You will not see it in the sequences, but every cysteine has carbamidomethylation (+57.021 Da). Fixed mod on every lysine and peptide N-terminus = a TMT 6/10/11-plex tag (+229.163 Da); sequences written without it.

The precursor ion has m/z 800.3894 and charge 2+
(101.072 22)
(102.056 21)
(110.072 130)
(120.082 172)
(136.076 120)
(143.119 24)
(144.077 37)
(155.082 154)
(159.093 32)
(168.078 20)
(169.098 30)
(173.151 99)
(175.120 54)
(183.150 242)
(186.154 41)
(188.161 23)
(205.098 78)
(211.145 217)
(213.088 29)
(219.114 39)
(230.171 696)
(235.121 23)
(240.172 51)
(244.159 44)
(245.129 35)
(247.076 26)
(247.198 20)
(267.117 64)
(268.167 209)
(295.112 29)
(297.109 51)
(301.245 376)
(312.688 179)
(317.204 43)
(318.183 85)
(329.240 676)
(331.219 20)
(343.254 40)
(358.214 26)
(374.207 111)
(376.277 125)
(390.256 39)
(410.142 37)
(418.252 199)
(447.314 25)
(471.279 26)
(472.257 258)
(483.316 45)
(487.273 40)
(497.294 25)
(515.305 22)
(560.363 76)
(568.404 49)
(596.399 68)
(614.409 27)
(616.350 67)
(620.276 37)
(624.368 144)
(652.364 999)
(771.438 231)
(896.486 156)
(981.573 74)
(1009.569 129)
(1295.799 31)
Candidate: STPHFPIYMDY (secure)
Mods: only the fixed ones
Chemical formula: C73[13C]4H107N14[15N]O20S
Monoisotopic mass: 1598.7642 Da
Precursor mass error: +0.0 ppm
Explained intensity: 44%
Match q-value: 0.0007
Protein match: Cysteine desulfurase IscS (iscS, Q0KCH2)
Location: 2-12
Stretches of unproven order: F5-P6, Y8-M9, D10-Y11
Assignments: 297.109 -> y2, 317.204 -> b1, 418.252 -> b2, 515.305 -> b3, 652.364 -> b4, 896.486 -> b6, 1009.569 -> b7, 410.142 -> y3-H2O, 497.294 -> b3-H2O, 390.256 -> a2, 624.368 -> a4, 981.573 -> a7, 358.214 -> internal FPI, 374.207 -> internal PIY, 620.276 -> internal PIYMD, 110.072 -> imm(H), 120.082 -> imm(F), 136.076 -> imm(Y), 230.171 -> whole tag

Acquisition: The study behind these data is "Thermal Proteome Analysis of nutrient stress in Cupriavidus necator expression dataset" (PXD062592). Origin (species): Cupriavidus necator H16. Recorded for this sample: strain: H16; material: cells. Digestion was done with trypsin. Data were collected on Q Exactive. The peak lists were processed by MaxQuant, which moves fragments of known charge to their 1+ m/z.